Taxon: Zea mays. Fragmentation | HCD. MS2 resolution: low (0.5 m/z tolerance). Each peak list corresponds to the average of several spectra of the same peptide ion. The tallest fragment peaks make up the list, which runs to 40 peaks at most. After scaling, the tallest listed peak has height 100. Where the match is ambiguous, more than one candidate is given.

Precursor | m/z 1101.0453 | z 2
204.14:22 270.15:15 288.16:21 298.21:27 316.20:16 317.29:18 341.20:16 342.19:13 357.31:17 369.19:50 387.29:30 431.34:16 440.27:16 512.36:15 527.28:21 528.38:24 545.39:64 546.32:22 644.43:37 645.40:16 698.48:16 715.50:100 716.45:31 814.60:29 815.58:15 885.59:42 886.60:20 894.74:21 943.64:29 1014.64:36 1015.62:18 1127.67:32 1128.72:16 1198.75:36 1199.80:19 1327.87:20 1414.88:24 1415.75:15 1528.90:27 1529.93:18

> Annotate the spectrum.
y(2) +GK (204.14), y(3) +L (317.29), y(4) +N (431.34), y(5) +N (545.39), y(6) +V (644.43), y(7) +A (715.50), y(8) +V (814.60), y(9) +A (885.59), y(10) +E (1014.64), y(11) +L (1127.67), y(12) +A (1198.75), y(13) +E (1327.87), y(14) +S (1414.88), y(15) +N (1528.90), y(19)++ (943.64), b(2) +EW (316.20), b(3) +A (387.29), y(5)-NH3 (528.38), y(7)-NH3 (698.48), b(2)-H2O (298.21), b(3)-H2O (369.19), b(4)-H2O (440.27), b(5)-H2O (527.28), a(2) (288.16), y(5) isotope (546.32), y(7) isotope (716.45), y(8) isotope (815.58), y(9) isotope (886.60), y(10) isotope (1015.62), y(11) isotope (1128.72), y(12) isotope (1199.80), y(14) isotope (1415.75), y(15) isotope (1529.93)

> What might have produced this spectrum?
EWAASQNSEALEAVAVNNLGK [very strong, 99%]

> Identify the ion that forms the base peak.
m/z 715.50 is y(7): the last 7 residues (AVNNLGK), charge 1+.

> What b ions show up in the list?
b2 and b3.